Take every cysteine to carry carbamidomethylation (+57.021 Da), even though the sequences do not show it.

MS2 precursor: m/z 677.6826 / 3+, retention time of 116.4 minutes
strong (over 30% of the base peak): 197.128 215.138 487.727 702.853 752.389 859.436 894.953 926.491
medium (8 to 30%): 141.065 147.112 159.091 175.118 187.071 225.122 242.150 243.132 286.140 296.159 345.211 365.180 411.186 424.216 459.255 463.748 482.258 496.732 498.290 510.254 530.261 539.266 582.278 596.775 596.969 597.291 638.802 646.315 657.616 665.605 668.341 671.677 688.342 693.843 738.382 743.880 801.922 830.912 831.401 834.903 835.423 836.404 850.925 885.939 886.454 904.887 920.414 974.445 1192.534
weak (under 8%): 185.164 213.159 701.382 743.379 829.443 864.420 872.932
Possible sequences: {"ELADVVLVDIPQLENPTK + a calcium ion in place of two protons (+37.947 Da) (site open)": 0.90}
Labelled peaks:
| m/z | ion |
|---|---|
| 147.112 | y1 |
| 185.164 | int(VL-CO) |
| 187.071 | int(AD) |
| 213.159 | int(VL) |
| 215.138 | a2 |
| 225.122 | b2-H2O |
| 242.150 | int(QL) |
| 243.132 | b2 |
| 286.140 | y5-NH3²⁺ |
| 296.159 | b3-H2O |
| 345.211 | y3 |
| 411.186 | b4-H2O |
| 459.255 | y4 |
| 463.748 | y8²⁺ |
| 510.254 | b5-H2O |
| 596.775 | y10²⁺ |
| 596.969 | y16³⁺ |
| 646.315 | y11²⁺ |
| 671.677 | p-H2O³⁺ |
| 693.843 | y12-H2O²⁺ |
| 701.382 | y6 |
| 702.853 | y12²⁺ |
| 743.379 | y13-H2O²⁺ |
| 743.880 | y13-NH3²⁺ |
| 752.389 | y13²⁺ |
| 801.922 | y14²⁺ |
| 829.443 | y7 |
| 850.925 | y15-NH3²⁺ |
| 859.436 | y15²⁺ |
| 885.939 | y16-H2O²⁺ |
| 894.953 | y16²⁺ |
| 926.491 | y8 |
| 974.445 | b9-H2O |

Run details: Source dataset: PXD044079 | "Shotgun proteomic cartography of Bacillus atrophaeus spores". Sample source (organism): Bacillus atrophaeus ATCC 9372. Experimental condition: strain: ATCC 9372; material: spores; extract: SDS-PAGE single band, trypsin digest. Digestion protease: trypsin. For these measurements the instrument was Q Exactive HF.